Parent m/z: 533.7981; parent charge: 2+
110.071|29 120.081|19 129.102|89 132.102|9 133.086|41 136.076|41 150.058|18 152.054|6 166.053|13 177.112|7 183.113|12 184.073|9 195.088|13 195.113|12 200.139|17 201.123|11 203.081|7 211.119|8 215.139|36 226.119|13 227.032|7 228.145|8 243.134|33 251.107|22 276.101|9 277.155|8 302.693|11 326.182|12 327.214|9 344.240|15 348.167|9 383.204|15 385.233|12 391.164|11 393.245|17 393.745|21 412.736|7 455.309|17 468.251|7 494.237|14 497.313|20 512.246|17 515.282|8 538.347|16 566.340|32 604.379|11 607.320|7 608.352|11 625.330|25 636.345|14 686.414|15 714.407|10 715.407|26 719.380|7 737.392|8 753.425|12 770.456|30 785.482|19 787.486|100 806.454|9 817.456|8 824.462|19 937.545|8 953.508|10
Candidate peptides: {"IEAKLEGHGL": "99%"}
Chemical formula: C47H79N13O15
Mass error: -0.2 ppm
Explained intensity: 23%
Backbone bonds with an ion: 8 of 9
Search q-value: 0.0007
Source protein: EH domain-containing protein 2 (EHD2, Q9NZN4)
Residues: 513-522
Stretches of unproven order: H8-G9
Fragment ions: [(215.139, "a2"), (243.134, "b2"), (110.071, "immonium H"), (625.330, "y6"), (824.462, "y8"), (512.246, "y5"), (383.204, "y4"), (494.237, "y5-H2O"), (326.182, "y3"), (753.425, "y7"), (953.508, "y9"), (132.102, "y1"), (806.454, "y8-H2O"), (607.320, "y6-H2O"), (468.251, "b9²⁺"), (412.736, "y8²⁺")]

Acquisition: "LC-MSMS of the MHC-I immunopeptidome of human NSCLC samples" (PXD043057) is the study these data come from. The specimen is from Homo sapiens. Sample conditions: material: lung tumor tissue; clinical group: non-small cell lung carcinoma; extract: MHC class I immunoprecipitation (W6/32), eluted peptides. The analysis was done without digesting the sample with a protease. Mass spectrometer: orbitrap.